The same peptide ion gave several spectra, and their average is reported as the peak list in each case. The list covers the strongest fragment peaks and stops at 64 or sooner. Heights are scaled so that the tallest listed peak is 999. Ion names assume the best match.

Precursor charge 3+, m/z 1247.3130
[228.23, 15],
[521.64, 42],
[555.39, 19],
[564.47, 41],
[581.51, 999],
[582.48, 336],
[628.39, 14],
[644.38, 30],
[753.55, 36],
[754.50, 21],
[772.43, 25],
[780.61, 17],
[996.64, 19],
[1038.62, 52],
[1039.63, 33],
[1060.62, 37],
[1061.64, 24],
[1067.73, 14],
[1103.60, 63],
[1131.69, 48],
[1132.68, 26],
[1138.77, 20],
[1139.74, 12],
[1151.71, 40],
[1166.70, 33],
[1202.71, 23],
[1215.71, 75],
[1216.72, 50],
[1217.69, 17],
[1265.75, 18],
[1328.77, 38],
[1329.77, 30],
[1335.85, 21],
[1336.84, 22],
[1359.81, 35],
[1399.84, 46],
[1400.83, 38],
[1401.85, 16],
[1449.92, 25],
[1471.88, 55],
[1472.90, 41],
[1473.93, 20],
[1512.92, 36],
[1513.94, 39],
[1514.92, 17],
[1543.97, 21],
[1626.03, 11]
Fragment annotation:
581.51 → y5
753.55 → y7 +GD
1215.71 → y11
1328.77 → y12 +I
1399.84 → y13 +A
1512.92 → y14 +L
1626.03 → y15 +I
1060.62 → b10
1131.69 → b11 +A
1471.88 → b14 +VQI
564.47 → y5-17
1513.94 → b29-18^2
1202.71 → a12
582.48 → y5 isotope
754.50 → y7 isotope
1061.64 → b10 isotope
1132.68 → b11 isotope
1216.72 → y11 isotope
1329.77 → y12 isotope
1400.83 → y13 isotope
1472.90 → b14 isotope
Potential peptides:
* RM[Oxidation]VGVVSVSEAVQIADDNDLILAILSM[Oxidation]DGDPPVLR (90%)
Mods: oxidation on M2 and oxidation on M27
Theoretical neutral mass: 3738.9172 Da
Bonds covered: 10 of 34
Order not fixed by the main ion series: R1-E10, V12-I14, A15-L20, L25-D28, G29-D30, P31-R35

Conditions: The biological material was derived from Zea mays. MS/MS fragmentation: HCD. Fragment m/z values are accurate only to about 0.5.